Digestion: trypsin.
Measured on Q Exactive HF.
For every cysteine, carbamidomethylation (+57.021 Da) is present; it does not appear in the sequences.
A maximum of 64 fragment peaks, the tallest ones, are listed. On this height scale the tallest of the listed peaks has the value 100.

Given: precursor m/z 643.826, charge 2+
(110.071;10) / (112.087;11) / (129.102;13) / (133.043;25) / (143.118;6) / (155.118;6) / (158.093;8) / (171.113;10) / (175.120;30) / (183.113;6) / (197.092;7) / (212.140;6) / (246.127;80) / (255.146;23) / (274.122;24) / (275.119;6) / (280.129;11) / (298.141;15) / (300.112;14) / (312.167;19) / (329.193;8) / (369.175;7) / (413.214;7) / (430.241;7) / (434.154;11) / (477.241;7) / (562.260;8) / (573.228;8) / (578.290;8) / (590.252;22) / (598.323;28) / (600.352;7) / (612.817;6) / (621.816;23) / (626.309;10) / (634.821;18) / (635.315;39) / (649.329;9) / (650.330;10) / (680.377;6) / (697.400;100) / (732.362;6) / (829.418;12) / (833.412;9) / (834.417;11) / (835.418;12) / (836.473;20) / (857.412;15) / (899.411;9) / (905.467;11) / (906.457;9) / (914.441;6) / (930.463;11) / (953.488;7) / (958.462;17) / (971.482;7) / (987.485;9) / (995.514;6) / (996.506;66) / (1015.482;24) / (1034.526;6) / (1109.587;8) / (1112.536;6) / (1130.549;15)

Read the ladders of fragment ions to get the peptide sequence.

Precursor at m/z 643.826 and 2+, hence neutral mass 1285.637 Da.

The y ladder begins at 19.018 (water plus a proton) and is read from the C-terminus:
y1 175.120: +156.102 = R
y3 329.193: +154.073 = perhaps G + P (order unknown)
y4 430.241: +101.048 = T
y6 600.352: +170.111 = perhaps A + V, or G + L/I (order unknown)
y7 697.400: +97.048 = P
What remains between the final y ion and the whole peptide (MH+)? 589.24 = a gap of unknown composition

With a proton (1.007) as the starting point, the b ladder from the N-terminus reads:
b2 274.122: +273.115 = perhaps C(+57.02) + L/I, or S + W (order unknown)
b3 434.154: +160.032 = C(+57.02)
b4 590.252: +156.098 = R
b(n) 857.412: +267.160 = a gap of unknown composition
b(n) 958.462: +101.050 = T
b(n) 1015.482: +57.020 = G
b(n) 1112.536: +97.054 = P
Difference between MH+ less water and the last b ion: 156.10 = R

These steps get as far as (273.115 Da)CRP(170.111 Da)TGPR, leaving the gaps open.

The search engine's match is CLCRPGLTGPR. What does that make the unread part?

- C[Carbamidomethyl]L: calculated 273.115, observed 273.115
- GL: calculated 170.106, observed 170.111
Total: 1285.638 Da calculated, 1285.637 Da from the precursor.

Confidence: 0.99
Matched peaks: immonium R-NH3 at 112.087, a1 at 133.043, GL-CO internal at 143.118, y1-NH3 at 158.093, GL internal at 171.113, y1 at 175.120, a2 at 246.127, y2-NH3 at 255.146, b2 at 274.122, y3-NH3 at 312.167, y3 at 329.193, y4-NH3 at 413.214, y4 at 430.241, b3 at 434.154, a4 at 562.260, b4-NH3 at 573.228, b4 at 590.252, y6 at 600.352, parent-H2O++ at 634.821, parent-NH3++ at 635.315, y7-NH3 at 680.377, y7 at 697.400, a7 at 829.418, y8-NH3 at 836.473, b7 at 857.412, a8 at 930.463, b8 at 958.462, a9 at 987.485, y9-H2O at 995.514, y9-NH3 at 996.506, b9 at 1015.482, y10-NH3 at 1109.587, b10 at 1112.536